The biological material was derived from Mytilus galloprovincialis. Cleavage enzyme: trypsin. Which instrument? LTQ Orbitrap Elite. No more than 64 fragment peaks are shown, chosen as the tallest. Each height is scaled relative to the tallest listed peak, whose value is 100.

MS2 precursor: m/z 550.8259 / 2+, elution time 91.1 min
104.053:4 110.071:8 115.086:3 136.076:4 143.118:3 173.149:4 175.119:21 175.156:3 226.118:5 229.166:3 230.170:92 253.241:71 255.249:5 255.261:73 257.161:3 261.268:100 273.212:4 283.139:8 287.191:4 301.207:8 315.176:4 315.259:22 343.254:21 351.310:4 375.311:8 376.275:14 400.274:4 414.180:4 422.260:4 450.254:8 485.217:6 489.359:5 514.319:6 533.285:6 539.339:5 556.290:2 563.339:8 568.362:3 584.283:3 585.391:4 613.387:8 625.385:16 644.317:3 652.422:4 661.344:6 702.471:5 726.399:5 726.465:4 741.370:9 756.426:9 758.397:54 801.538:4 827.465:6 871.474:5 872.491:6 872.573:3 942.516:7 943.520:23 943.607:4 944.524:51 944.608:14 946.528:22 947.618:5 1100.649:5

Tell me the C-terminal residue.
Arginine (R).

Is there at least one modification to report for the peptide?
Yes. Modification entry: a TMT 6/10/11-plex tag on the N-terminus.

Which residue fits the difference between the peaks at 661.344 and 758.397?
The residue matching the gap of 97.053 is proline (P), residue mass 97.053.

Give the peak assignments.
y1 = 175.119, y5 = 533.285, y6 = 661.344, y7 = 758.397, b1 = 343.254, b3 = 568.362, b4 = 625.385, b5 = 756.426, b6 = 827.465, y2-NH3 = 257.161, y6-NH3 = 644.317, y7-NH3 = 741.370, a1 = 315.259, p = 1100.649, int. PQG = 283.139, int. PQGM = 414.180, int. PQGMA = 485.217, int. PQGMAV = 584.283, immonium M = 104.053, whole tag = 230.170

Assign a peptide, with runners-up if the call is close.
(tmt)-LPQGMAVR [almost certain]